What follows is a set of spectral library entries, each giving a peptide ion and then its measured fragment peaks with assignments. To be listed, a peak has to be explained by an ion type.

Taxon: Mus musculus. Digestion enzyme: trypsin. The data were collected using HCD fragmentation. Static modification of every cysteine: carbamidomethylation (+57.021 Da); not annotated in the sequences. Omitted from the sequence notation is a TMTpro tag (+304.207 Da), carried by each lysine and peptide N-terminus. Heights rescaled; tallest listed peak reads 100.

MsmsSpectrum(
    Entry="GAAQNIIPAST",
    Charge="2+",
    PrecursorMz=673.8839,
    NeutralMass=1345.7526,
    mz=np.array([120.066, 141.102, 159.076, 169.097, 189.087, 200.139, 207.098, 228.135, 238.119, 243.109, 256.129, 260.124, 278.135, 282.182, 305.215, 314.146, 357.177, 362.236, 375.187, 405.278, 433.273, 476.316, 488.272, 504.311, 604.374, 632.369, 718.417, 746.412, 831.501, 842.469, 859.496, 944.585, 955.554, 972.580]),
    rel_int=np.array([2, 32, 3, 41, 12, 3, 12, 2, 2, 3, 23, 3, 3, 1, 1, 1, 13, 2, 60, 1, 14, 1, 4, 21, 2, 28, 4, 100, 17, 2, 97, 8, 4, 87]),
    annotation=["y1", "internal PA-CO", "internal AS", "internal PA", "y2-H2O", "internal NI-CO", "y2", "internal NI", "internal PAS-H2O", "internal QN", "internal PAS", "y3-H2O", "y3", "internal IPA", "intact tag", "internal AQN", "y4-H2O", "b1", "y4", "a2", "b2", "a3", "y5", "b3", "a4", "b4", "a5", "b5", "a6", "b6-NH3", "b6", "a7", "b7-NH3", "b7"]
)
Probability: 0.99

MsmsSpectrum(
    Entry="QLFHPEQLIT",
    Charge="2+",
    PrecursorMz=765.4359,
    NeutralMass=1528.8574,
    mz=np.array([120.081, 199.108, 214.155, 227.103, 233.150, 235.119, 242.150, 258.108, 305.214, 337.151, 355.161, 355.233, 405.278, 433.274, 456.282, 464.274, 468.246, 492.221, 518.364, 528.794, 546.358, 581.330, 583.819, 592.823, 640.361, 640.853, 649.366, 665.431, 693.426, 697.394, 700.388, 705.907, 756.433, 756.922, 802.491, 819.435, 830.485, 837.452, 1028.585, 1056.580, 1097.600, 1184.637]),
    rel_int=np.array([5, 5, 2, 14, 1, 5, 4, 2, 3, 1, 42, 2, 2, 16, 1, 4, 19, 1, 2, 35, 22, 7, 1, 100, 2, 2, 72, 10, 58, 2, 7, 19, 2, 3, 23, 3, 74, 2, 1, 4, 1, 2]),
    annotation=["F immonium", "internal PE-CO", "internal QL-CO", "internal PE", "y2", "internal HP", "internal QL", "internal EQ", "intact tag", "internal PEQ-H2O", "internal PEQ", "internal QLI", "a1", "b1", "y4-H2O", "b5++", "internal PEQL", "internal HPEQ", "a2", "b6++", "b2", "internal PEQLI", "b7-H2O++", "b7++", "b8-H2O++", "b8-NH3++", "b8++", "a3", "b3", "b9-NH3++", "y6", "b9++", "precursor-H2O++", "precursor-NH3++", "a4", "y7-H2O", "b4", "y7", "a6", "b6", "y9", "b7"]
)
Probability: 0.99

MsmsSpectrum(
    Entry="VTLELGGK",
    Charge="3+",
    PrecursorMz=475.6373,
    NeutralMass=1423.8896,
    mz=np.array([143.118, 171.113, 187.144, 197.129, 215.139, 225.124, 226.164, 243.134, 254.675, 283.186, 305.215, 339.728, 376.289, 404.283, 451.321, 487.321, 505.331, 508.342, 565.363, 590.421, 600.405, 618.415, 678.448, 719.463, 747.456, 789.481, 807.491, 860.543]),
    rel_int=np.array([2, 4, 1, 2, 4, 2, 3, 4, 5, 1, 4, 2, 2, 13, 13, 11, 25, 34, 86, 3, 5, 34, 11, 7, 100, 2, 1, 3]),
    annotation=["internal LG-CO", "internal LG", "internal TL-CO", "internal TL-H2O", "internal TL", "internal LE-H2O", "y1++", "internal LE", "y2++", "y3++", "intact tag", "y4++", "a1", "b1", "y1", "b2-H2O", "b2", "y2", "y3", "a3", "b3-H2O", "b3", "y4", "a4", "b4", "y5-H2O", "y5", "b5"]
)
Probability: 0.99